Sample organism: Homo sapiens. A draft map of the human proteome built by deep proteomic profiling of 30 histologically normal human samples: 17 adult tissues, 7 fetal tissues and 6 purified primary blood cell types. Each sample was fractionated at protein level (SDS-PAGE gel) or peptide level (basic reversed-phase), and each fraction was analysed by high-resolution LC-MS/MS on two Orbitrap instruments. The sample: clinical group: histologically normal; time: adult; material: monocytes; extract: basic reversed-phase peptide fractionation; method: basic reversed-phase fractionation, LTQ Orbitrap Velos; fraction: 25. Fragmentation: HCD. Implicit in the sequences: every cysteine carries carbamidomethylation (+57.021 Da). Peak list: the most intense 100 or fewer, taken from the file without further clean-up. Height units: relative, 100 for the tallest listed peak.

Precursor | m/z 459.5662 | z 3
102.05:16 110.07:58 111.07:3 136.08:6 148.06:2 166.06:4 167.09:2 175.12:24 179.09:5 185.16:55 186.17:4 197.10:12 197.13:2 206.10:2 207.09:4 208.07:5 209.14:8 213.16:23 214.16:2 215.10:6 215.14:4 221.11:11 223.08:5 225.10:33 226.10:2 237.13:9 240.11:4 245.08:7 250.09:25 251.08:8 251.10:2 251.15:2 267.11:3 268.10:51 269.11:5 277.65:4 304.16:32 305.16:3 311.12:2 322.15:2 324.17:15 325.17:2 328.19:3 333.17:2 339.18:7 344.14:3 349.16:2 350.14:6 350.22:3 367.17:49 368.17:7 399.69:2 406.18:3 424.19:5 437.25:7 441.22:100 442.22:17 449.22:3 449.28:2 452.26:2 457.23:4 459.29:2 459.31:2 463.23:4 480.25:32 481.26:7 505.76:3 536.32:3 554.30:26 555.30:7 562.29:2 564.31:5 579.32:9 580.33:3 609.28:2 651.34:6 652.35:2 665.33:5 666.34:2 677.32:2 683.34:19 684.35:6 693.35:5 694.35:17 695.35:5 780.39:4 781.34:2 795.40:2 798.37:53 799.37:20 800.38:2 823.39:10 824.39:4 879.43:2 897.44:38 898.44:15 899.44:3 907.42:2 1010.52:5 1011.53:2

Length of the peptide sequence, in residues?
Length: 11 residues.

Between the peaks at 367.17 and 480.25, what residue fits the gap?
Subtraction gives 113.08, which matches the residue mass of leucine or isoleucine (L/I) (113.08).

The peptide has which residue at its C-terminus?
Arginine (R).

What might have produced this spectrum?
[Carbamyl]-SHVIVDEIHER (0.99)

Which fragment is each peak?
ion	m/z
y1	175.12
y2	304.16
y3	441.22
y3++	221.11
y4	554.30
y4++	277.65
y5	683.34
y6	798.37
y6++	399.69
y7	897.44
y7++	449.22
y8	1010.52
y8++	505.76
b2	268.10
b3	367.17
b4	480.25
b5	579.32
b6	694.35
b7	823.39
y3-NH3	424.19
y5-H2O	665.33
y5-H2O++	333.17
y6-NH3	781.34
y7-H2O	879.43
b2-H2O	250.09
b3-H2O	349.16
a2	240.11
a3	339.18
a4	452.26
a7	795.40
int(VI-CO)	185.16
int(HV-CO)	209.14
int(VI)	213.16
int(VD)	215.10
int(HV)	237.13
int(DE)	245.08
int(IH)	251.15
int(HE)	267.11
int(IVD)	328.19
int(VDE)	344.14
int(HVI)	350.22
int(HVIV)	449.28
int(IVDE)	457.23
immonium E	102.05
immonium H	110.07
immonium H M+1	111.07
int(VI-CO) M+1	186.17
int(VI) M+1	214.16
b2-H2O M+1	251.10
b2 M+1	269.11
y2 M+1	305.16
b3 M+1	368.17
y3 M+1	442.22
b4 M+1	481.26
y4 M+1	555.30
b5 M+1	580.33
y5-H2O M+1	666.34
y5 M+1	684.35
b6 M+1	695.35
y6 M+1	799.37
y6 M+2	800.38
b7 M+1	824.39
y7 M+1	898.44
y7 M+2	899.44
y8 M+1	1011.53